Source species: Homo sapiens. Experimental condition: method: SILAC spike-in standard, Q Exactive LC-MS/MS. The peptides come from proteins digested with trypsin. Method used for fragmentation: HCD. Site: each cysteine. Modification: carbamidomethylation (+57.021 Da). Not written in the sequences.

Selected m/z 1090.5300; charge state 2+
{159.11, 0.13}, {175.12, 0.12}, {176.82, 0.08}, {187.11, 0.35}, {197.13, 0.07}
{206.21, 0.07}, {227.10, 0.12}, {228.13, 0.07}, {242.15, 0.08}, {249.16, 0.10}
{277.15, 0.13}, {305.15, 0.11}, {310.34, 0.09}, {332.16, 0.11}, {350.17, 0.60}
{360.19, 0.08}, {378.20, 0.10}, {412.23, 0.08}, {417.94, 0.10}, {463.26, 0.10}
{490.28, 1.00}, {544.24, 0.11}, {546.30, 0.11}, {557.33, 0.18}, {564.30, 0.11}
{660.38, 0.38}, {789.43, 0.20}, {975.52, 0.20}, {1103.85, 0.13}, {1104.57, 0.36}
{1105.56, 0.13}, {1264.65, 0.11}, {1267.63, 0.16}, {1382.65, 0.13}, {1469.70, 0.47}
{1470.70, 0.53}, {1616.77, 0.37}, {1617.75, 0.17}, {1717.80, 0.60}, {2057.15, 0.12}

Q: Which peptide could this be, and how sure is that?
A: {"SVYITFSDYESVQ(deam)GLPAFR": "99%"}

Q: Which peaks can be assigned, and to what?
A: 490.28 (y4), 350.17 (b3), 1717.80 (y15), 1470.70 (y13 iso1), 1469.70 (y13), 660.38 (y6), 1616.77 (y14), 1104.57 (y10), 187.11 (b2), 975.52 (y9), 789.43 (y7), 1267.63 (y11), 159.11 (a2), 277.15 (internal YI), 1382.65 (y12), 175.12 (y1), 332.16 (b3-H2O), 546.30 (b5-H2O), 564.30 (b5), 378.20 (internal YIT), 249.16 (internal YI-CO), 463.26 (b4), 360.19 (internal YIT-H2O)

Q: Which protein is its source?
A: Lysosome membrane protein 2 (SCARB2, Q14108), residues 276 to 294.

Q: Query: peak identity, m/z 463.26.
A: At m/z 463.26: b4, corresponding to the first 4 residues (SVYI), charge 1+.

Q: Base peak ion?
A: The ion at m/z 490.28 is y4, corresponding to the last 4 residues (PAFR), charge 1+.